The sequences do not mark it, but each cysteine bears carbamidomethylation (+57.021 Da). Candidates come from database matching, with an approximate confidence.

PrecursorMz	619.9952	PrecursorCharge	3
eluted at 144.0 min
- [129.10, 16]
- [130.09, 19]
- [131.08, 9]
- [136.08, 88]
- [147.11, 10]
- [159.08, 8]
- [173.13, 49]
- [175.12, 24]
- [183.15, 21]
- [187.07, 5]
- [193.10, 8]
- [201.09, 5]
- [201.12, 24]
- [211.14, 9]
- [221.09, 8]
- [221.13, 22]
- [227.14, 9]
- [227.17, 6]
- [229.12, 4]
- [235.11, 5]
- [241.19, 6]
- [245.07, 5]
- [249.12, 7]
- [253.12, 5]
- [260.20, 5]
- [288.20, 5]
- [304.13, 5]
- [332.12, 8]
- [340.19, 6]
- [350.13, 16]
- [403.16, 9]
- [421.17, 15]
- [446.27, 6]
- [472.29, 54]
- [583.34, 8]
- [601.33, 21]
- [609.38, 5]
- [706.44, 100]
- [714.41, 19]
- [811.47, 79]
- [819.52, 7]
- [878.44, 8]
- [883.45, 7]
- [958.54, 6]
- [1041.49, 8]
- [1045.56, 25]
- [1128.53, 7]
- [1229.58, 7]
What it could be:
* SLAEANNLSFPLEPLSR (very high, 99%)
Modifications: none
Theoretical neutral mass: 1856.9632 Da
Cleavages seen: 8 of 16
Source protein: Cyclin-Y (Ccny, Q8BGU5)
Position in protein: 280-296
Residues whose order the peaks leave open: S1-L2, A3-L8, P14-S16
Ions assigned: 811.47 [y_7+] | 472.29 [y_4+] | 173.13 [a_2+] | 1045.56 [y_9+] | 175.12 [y_1+] | 201.12 [b_2+] | 601.33 [y_5+] | 714.41 [y_6+] | 958.54 [y_8+] | 340.19 [int. PLE]

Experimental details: The sample derives from Mus musculus. Experimental condition: material: whole brain lysate immunoprecipitate; treatment: anti-Gαo IP, GDP; dose: 100 µM nucleotide; extract: gel plug in-gel tryptic digest. The enzyme used for digestion was trypsin. Source instrument: Q Exactive Plus.